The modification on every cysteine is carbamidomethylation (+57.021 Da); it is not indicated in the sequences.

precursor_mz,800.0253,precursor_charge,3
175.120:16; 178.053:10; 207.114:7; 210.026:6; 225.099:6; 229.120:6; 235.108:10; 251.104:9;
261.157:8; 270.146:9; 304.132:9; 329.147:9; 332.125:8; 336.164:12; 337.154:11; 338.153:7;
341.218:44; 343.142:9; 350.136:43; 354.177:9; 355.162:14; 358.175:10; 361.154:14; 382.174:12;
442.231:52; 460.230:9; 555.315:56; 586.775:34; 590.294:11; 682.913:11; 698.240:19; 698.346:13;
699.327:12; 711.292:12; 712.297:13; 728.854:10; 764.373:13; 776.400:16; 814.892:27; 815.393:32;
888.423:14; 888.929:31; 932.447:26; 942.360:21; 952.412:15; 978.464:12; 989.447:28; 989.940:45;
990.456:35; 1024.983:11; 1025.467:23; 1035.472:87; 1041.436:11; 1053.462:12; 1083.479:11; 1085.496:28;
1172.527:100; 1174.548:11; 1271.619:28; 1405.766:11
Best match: no confident match
Neutral mass: 2397.054 Da

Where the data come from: The protease here was trypsin. Instrument: Q Exactive HF, HCD.